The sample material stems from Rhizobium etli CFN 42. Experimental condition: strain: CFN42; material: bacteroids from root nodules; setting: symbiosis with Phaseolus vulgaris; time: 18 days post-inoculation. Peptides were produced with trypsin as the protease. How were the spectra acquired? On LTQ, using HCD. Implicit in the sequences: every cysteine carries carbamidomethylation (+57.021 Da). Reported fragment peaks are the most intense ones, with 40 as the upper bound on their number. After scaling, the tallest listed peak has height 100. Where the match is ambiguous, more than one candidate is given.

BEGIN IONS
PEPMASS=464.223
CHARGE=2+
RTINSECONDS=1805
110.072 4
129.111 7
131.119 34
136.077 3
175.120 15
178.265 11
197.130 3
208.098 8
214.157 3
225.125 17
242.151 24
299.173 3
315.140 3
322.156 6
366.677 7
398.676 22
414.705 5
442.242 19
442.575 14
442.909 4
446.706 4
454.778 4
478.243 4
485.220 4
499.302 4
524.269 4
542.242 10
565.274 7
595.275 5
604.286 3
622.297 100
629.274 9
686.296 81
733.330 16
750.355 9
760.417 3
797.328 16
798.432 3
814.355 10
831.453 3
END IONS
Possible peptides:
1) LQGSGYM[Oxidation]R (confidence 99%)
Chemical formula: C38H62N12O13S; Bonds covered: 7 of 7; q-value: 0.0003; Neutral mass: 926.431 Da; Order not shown by the fragments: none
Assigned peaks: 175.120 (y1), 322.156 (y2), 485.220 (y3), 542.242 (y4), 629.274 (y5), 315.140 (y5^2), 686.296 (y6), 814.355 (y7), 242.151 (b2), 299.173 (b3), 478.243 (y4-CH4SO), 565.274 (y5-CH4SO), 622.297 (y6-CH4SO), 750.355 (y7-CH4SO), 797.328 (y7-NH3), 398.676 (y7-H2O^2), 225.125 (b2-NH3), 214.157 (a2), 136.077 (Imm-Y)